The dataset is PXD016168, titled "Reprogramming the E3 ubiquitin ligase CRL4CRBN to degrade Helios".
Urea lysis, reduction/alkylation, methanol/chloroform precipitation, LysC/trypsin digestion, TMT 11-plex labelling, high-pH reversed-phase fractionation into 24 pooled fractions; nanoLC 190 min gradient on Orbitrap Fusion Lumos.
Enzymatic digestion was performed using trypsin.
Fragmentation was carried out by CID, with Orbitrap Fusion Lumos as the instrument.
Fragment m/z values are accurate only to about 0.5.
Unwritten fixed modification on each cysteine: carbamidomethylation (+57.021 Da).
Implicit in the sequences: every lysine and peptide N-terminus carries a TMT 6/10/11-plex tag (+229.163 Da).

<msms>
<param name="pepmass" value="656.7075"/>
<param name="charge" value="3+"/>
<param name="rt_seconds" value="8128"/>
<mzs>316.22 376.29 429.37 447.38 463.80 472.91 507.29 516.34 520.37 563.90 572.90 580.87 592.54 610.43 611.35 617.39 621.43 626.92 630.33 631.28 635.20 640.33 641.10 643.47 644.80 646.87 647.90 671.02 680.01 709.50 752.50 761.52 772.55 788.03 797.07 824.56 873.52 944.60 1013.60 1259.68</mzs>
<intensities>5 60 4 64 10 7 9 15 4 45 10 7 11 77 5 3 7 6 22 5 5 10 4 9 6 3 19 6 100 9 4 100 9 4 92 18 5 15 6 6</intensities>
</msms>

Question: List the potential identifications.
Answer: NISVETASLDVYAK
Confidence: firm, 99%

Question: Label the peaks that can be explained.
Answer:
* 376.29 = y1
* 447.38 = y2
* 610.43 = y3
* 709.50 = y4
* 824.56 = y5
* 643.47 = b4
* 772.55 = b5
* 873.52 = b6
* 944.60 = b7
* 472.91 = b7²⁺
* 572.90 = b9²⁺
* 1259.68 = b10
* 630.33 = b10²⁺
* 680.01 = b11²⁺
* 761.52 = b12²⁺
* 797.07 = b13²⁺
* 463.80 = b7-H2O²⁺
* 1013.60 = b8-H2O
* 507.29 = b8-H2O²⁺
* 563.90 = b9-H2O²⁺
* 621.43 = b10-H2O²⁺
* 671.02 = b11-H2O²⁺
* 752.50 = b12-H2O²⁺
* 788.03 = b13-H2O²⁺
* 316.22 = a1
* 516.34 = b8²⁺ or a3
* 611.35 = y3 iso1

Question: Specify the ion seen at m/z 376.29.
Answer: m/z 376.29: y1, the last residue (K), charge 1+.

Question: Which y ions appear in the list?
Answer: y1, y2, y3, y4 and y5.